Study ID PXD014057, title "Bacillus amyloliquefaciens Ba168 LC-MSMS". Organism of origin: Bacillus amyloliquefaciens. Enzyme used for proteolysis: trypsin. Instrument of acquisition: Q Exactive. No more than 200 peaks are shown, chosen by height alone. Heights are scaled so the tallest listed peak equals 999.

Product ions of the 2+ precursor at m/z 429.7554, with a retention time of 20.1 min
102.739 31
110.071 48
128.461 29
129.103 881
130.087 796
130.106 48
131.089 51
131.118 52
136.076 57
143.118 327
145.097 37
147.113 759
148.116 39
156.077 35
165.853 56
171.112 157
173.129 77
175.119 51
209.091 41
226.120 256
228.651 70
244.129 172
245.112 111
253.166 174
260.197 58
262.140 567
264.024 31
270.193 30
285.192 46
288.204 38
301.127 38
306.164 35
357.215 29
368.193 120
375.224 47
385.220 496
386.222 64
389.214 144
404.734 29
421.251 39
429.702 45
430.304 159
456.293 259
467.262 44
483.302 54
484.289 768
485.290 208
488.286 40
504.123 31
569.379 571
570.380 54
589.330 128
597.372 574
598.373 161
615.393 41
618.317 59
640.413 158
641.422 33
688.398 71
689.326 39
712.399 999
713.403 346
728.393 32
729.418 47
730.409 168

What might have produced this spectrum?
IRDVIDK
Assignment confidence: 0.99

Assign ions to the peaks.
129.103: y1-H2O, 130.087: y1-NH3, 130.106: y1-H2O 13C, 131.089: y1-NH3 13C, 147.113: y1, 148.116: y1 13C, 244.129: y2-H2O, 245.112: y2-NH3, 253.166: b2-NH3, 262.140: y2, 270.193: b2, 357.215: y3-H2O, 368.193: b3-NH3, 375.224: y3, 385.220: b3, 386.222: b3 13C, 456.293: a4, 467.262: b4-NH3, 484.289: b4, 485.290: b4 13C, 569.379: a5, 570.380: a5 13C, 597.372: b5, 598.373: b5 13C, 712.399: b6, 713.403: b6 13C, 728.393: y6-NH3
Likely co-fragmented peptide: AVVTVGANK (2+, m/z 429.76): 171.112: b2, 389.214: y4, 488.286: y5, 589.330: y6, 688.398: y7